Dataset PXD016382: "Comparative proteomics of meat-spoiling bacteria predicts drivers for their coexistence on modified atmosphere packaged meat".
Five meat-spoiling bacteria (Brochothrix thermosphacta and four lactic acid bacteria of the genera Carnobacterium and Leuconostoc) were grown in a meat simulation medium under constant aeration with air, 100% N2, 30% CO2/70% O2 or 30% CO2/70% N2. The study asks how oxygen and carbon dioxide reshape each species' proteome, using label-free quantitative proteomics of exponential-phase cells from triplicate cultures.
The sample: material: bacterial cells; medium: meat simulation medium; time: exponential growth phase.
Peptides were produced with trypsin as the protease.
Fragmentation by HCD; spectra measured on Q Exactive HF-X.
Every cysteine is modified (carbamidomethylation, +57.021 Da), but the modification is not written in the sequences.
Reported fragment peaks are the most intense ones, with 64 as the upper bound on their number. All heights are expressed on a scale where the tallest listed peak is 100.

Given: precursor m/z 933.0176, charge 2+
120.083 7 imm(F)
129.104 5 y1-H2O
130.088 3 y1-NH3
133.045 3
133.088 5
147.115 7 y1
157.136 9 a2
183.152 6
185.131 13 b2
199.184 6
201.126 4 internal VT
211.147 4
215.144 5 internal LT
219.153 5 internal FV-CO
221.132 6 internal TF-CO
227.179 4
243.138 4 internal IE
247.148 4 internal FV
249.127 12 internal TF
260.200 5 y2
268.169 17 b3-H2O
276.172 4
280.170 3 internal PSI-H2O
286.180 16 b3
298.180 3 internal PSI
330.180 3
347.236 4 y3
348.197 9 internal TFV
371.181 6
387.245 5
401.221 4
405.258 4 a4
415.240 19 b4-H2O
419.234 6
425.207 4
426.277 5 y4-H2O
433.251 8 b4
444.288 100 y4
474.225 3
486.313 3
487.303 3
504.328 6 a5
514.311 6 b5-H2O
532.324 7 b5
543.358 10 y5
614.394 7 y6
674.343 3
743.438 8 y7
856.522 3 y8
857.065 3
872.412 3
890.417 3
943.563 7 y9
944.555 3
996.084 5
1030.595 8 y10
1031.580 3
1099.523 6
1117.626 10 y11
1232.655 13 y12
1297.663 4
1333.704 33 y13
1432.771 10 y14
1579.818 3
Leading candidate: ALTFVTDSSSIEAVPSIK
Conf.: confident, 99%
Modified residues: none
Elemental formula: C83H137N19O29
Mass error: +20.2 ppm
Observed mass: 1864.021 Da
Residues whose order the peaks leave open: A1-L2